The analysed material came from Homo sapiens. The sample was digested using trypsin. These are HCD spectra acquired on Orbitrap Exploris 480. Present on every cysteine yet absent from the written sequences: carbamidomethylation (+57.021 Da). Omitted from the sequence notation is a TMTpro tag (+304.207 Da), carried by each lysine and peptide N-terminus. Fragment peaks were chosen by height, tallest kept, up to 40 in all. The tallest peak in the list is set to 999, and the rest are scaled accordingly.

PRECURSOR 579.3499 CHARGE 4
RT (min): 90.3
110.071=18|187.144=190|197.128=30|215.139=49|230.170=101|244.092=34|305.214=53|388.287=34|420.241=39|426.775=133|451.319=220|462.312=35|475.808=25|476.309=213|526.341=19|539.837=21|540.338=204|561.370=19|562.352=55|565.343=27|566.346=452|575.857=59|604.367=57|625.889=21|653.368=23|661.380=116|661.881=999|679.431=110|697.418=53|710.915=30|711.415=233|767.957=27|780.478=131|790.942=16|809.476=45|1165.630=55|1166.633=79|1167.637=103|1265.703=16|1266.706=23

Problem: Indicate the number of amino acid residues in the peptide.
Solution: Peptide length = 13 residues.

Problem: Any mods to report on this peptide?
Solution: No.

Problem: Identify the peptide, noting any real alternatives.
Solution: DKVQAGDVITIDK (0.99)

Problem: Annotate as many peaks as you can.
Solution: 661.881 [b7++], 566.346 [y2], 711.415 [b8++], 451.319 [y1], 476.309 [b3++], 540.338 [b4++], 187.144 [internal IT-CO], 426.775 [b2++], 780.478 [y4], 679.431 [y3], 575.857 [b5++], 604.367 [b6++], 305.214 [whole tag], 215.139 [internal IT], 809.476 [b10-H2O++], 420.241 [b1], 244.092 [internal AGD], 197.128 [internal IT-H2O], 767.957 [b9++], 653.368 [b7-NH3++]

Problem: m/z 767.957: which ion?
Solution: Ion b9++ is the peak at m/z 767.957: the first 9 residues (DKVQAGDVI), charge 2+.

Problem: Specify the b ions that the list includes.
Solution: b1, b2, b3, b4, b5, b6, b7, b8 and b9.